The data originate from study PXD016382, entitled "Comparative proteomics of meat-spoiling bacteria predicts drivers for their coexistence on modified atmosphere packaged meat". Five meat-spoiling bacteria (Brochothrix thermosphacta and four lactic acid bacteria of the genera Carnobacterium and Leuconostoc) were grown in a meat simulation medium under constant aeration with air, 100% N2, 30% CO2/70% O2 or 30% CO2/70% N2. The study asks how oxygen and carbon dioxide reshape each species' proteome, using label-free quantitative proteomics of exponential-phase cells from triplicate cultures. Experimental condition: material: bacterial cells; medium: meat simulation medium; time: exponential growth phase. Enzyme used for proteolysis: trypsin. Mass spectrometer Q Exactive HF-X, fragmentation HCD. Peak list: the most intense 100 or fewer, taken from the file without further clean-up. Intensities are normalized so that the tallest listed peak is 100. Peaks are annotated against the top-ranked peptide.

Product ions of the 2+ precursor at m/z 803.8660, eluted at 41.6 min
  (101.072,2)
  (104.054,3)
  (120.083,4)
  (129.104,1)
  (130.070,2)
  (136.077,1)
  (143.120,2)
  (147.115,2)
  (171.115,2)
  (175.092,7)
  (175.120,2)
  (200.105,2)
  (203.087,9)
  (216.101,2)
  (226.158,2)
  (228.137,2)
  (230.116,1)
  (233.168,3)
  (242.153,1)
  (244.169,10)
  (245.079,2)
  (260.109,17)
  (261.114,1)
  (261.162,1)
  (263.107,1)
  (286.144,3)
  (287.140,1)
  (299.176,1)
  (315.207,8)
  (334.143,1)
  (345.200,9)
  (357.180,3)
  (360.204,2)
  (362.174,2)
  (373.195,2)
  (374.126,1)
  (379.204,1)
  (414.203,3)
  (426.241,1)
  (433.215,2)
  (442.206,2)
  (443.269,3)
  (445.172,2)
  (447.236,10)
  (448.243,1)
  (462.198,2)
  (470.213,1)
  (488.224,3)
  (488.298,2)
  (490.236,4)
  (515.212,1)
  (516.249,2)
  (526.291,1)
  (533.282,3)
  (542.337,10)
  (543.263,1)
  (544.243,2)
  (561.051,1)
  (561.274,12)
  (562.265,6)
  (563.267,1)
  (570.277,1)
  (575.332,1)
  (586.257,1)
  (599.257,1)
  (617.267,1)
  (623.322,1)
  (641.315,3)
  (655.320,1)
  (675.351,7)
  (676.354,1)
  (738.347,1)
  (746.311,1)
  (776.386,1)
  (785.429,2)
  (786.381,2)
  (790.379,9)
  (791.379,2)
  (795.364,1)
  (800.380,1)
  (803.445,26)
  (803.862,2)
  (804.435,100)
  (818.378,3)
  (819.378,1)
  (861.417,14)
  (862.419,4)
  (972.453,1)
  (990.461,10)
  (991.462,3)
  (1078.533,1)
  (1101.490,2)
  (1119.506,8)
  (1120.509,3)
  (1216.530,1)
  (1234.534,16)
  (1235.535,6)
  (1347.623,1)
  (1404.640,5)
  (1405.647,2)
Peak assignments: 175.120 [y1]; 360.204 [y3]; 447.236 [y4]; 562.265 [y5]; 675.351 [y6]; 790.379 [y7]; 861.417 [y8]; 990.461 [y9]; 1119.506 [y10]; 1234.534 [y11]; 1347.623 [y12]; 1404.640 [y13]; 738.347 [y14++]; 203.087 [b2]; 260.109 [b3]; 373.195 [b4]; 488.224 [b5]; 617.267 [b6]; 746.311 [b7]; 972.453 [y9-H2O]; 1101.490 [y10-H2O]; 1216.530 [y11-H2O]; 470.213 [b5-H2O]; 599.257 [b6-H2O]; 175.092 [a2]; 345.200 [a4]; 803.862 [p++]; 143.120 [GL-CO internal]; 171.115 [GL internal]; 242.153 [AGL internal]; 245.079 [DE internal]; 286.144 [GLD internal]; 357.180 [AGLD internal]; 374.126 [DEE internal]; 101.072 [imm(Q)]; 104.054 [imm(M)]; 261.114 [b3 M+1]; 448.243 [y4 M+1]; 563.267 [y5 M+1]; 676.354 [y6 M+1]; 791.379 [y7 M+1]; 862.419 [y8 M+1]; 991.462 [y9 M+1]; 1120.509 [y10 M+1]; 1235.535 [y11 M+1]; 1405.647 [y13 M+1]
Proposed sequence: MAGLDEEADLDSGQR [99%]
PTMs: none
Molecular formula: C63H103N19O28S
Matched intensity: 44%
Cleavages seen: 13 of 14
Source protein: Zinc metalloprotease (rseP, A0AB35G0J0)
Neutral mass: 1605.717 Da
Residues whose order the peaks leave open: G13-Q14